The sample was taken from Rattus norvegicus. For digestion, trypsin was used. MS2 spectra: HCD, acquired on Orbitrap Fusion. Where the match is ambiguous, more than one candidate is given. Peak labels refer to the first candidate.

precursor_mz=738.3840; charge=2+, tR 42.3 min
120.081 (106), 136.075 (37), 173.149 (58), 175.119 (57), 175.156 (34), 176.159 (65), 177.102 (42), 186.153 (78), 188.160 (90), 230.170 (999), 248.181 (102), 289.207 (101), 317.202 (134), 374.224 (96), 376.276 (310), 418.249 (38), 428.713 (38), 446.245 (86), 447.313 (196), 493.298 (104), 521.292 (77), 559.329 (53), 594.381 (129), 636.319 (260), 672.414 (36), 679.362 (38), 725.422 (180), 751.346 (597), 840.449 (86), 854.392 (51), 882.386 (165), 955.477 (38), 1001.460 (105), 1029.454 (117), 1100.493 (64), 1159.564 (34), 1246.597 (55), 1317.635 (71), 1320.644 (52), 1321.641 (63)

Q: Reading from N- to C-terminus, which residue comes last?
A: Lysine (K).

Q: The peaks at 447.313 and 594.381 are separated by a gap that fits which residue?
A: The peaks are 147.068 apart, matching phenylalanine (F) with residue mass 147.068.

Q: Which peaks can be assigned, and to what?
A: y1 +K[TMT6plex] = 376.276 | y2 +A = 447.313 | y3 +F = 594.381 | y4 +M = 725.422 | y5 +D = 840.449 | y6 +D = 955.477 | y8 +GF = 1159.564 | b1 +[TMT6plex]-S = 317.202 | b2 +G = 374.224 | b3 +F = 521.292 | b4 +D = 636.319 | b5 +D = 751.346 | b6 +M = 882.386 | b7 +F = 1029.454 | b8 +A = 1100.493 | a1 = 289.207 | a3 = 493.298 | a6 = 854.392 | a7 = 1001.460 | immonium F = 120.081 | whole tag = 230.170

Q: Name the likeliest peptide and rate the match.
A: [TMT6plex]-SGFDDMFAK[TMT6plex]
ID confidence: 0.99

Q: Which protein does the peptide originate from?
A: E3 SUMO-protein ligase RanBP2 (Ranbp2, A0A8I5YC36), residues 1524 to 1532.

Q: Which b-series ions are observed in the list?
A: b1, b2, b3, b4, b5, b6, b7 and b8.